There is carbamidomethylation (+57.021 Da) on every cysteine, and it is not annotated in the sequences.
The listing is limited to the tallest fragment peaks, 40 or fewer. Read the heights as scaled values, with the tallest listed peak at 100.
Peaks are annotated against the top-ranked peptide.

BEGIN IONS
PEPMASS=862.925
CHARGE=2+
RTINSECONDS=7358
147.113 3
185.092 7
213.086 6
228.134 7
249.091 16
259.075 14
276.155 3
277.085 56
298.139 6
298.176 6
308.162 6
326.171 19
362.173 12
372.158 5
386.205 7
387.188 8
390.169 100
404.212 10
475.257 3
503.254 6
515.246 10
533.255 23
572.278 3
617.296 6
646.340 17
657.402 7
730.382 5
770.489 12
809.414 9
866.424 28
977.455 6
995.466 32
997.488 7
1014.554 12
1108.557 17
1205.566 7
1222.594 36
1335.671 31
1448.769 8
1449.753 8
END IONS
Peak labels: y1 +K = 147.113, y2 +E = 276.155, y3 +Q = 404.212, y4 +E = 533.255, y5 +I = 646.340, y7 +GY = 866.424, y8 +E = 995.466, y9 +L = 1108.557, y10 +N = 1222.594, y11 +I = 1335.671, y12 +I = 1448.769, b2 +M(+15.99)E = 277.085, b3 +I = 390.169, b4 +I = 503.254, b5 +N = 617.296, b6 +L = 730.382, y3-H2O = 386.205, y3-NH3 = 387.188, y4-H2O = 515.246, y8-H2O = 977.455, y10-NH3 = 1205.566, b2-CH4SO = 213.086, b2-H2O = 259.075, b3-CH4SO = 326.171, b3-H2O = 372.158, a2 = 249.091, a3 = 362.173, a4 = 475.257, IN internal = 228.134
Suggested sequence: M(+15.99)EIINLEGYIEQEK (0.99)
Calculated monoisotopic mass: 1723.8339 Da
Intensity explained: 86%
Cleavages seen: 11 of 13
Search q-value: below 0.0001
Source protein: Lon protease (lon, A0A161PEK6)
Position in protein: 484-497
Protein's organism: Bdellovibrio bacteriovorus
Stretches of unproven order: M1-E2, G8-Y9

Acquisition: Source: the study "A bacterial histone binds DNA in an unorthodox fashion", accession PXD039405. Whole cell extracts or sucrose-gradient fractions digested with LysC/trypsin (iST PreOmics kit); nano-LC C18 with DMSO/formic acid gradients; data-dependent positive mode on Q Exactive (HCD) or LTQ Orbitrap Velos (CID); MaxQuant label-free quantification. Recorded for this sample: organism: Bdellovibrio bacteriovorus; material: cells; extract: whole cell extract; method: Q Exactive, HCD, 120 min gradient. Proteolytic enzyme: trypsin. The fragments were produced by HCD.